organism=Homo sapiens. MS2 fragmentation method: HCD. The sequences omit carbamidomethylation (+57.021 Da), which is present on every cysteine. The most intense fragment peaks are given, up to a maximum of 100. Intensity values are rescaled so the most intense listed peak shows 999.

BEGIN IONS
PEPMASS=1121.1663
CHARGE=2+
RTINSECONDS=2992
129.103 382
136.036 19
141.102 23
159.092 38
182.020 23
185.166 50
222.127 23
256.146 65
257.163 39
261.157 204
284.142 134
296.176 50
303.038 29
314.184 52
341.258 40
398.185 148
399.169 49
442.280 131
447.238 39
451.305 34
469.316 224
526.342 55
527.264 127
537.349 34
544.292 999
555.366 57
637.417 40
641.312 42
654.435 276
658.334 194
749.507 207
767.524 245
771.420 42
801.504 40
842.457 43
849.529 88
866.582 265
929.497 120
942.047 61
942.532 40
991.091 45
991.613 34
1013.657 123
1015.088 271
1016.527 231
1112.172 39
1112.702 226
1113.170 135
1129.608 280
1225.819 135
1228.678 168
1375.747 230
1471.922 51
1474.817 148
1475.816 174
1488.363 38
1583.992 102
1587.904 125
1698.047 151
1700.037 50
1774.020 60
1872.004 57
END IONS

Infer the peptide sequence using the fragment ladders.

Neutral mass 2240.318 Da (precursor m/z 1121.1663, 2+).

y ladder, read from the C-terminal end, beginning with water plus a proton (19.018):
y2 261.157: +242.139 = possibly E + L/I, or K + N
y3 447.238: +186.081 = W
y4 544.292: +97.054 = P
y5 658.334: +114.042 = N
y6 771.420: +113.086 = L/I
y7 842.457: +71.037 = A
y8 929.497: +87.040 = S
y9 1016.527: +87.030 = S
y10 1129.608: +113.081 = L/I
y11 1228.678: +99.070 = V
y12 1375.747: +147.069 = F
y13 1474.817: +99.070 = V
y14 1587.904: +113.087 = L/I
Taking the last y ion from MH+ leaves 653.42 = residues not identified by this step

b ions, from the N-terminus, starting at a proton (1.007):
b(n) 341.258: +340.251 = residues not identified by this step
b(n) 469.316: +128.058 = Q
b(n) 526.342: +57.026 = G
b(n) 654.435: +128.093 = K
b(n) 767.524: +113.089 = L/I
b(n) 866.582: +99.058 = V
b(n) 1013.657: +147.075 = F
b(n) 1225.819: +212.162 = possibly L/I + V
b(n) 1583.992: +358.173 = residues not identified by this step
b(n) 1698.047: +114.055 = N

Together the steps give [gap 340.251]QGKLVFVLSSALNPW[gap 242.139], with each open stretch written as its mass. Each L may be isoleucine.

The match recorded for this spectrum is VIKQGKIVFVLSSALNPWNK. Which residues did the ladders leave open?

The gap of 340.251 is VIK, calculated 340.247.
The gap of 242.139 is NK, calculated 242.138.
Its calculated mass is 2240.305 Da, and the precursor gives 2240.318.

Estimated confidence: 0.99
Fragment assignments: y4 at 544.29, y1-H2O at 129.10, y10 at 1129.61, b6 at 654.44, y18++ at 1015.09, b8 at 866.58, b7 at 767.52, y9 at 1016.53, y12 at 1375.75, b4 at 469.32, b7-H2O at 749.51, y2 at 261.16, y5 at 658.33, y13 M+1 at 1475.82, y11 at 1228.68, b16 at 1698.05, NPW internal at 398.19, y13 at 1474.82, b11 at 1225.82, PW internal at 284.14, KQGK internal at 442.28, y4-NH3 at 527.26, y14 at 1587.90, b9 at 1013.66, y8 at 929.50, b15 at 1583.99, b16++ at 849.53, PW-CO internal at 256.15, y17-H2O++ at 942.05, b5 at 526.34, KQG internal at 314.18, a2 at 185.17, b18++ at 991.09, y7 at 842.46, y6 at 771.42, y5-NH3 at 641.31, b3 at 341.26, y17-NH3++ at 942.53, p-H2O++ at 1112.17, y3 at 447.24, KQ internal at 257.16, imm(W) at 159.09, b4-H2O at 451.31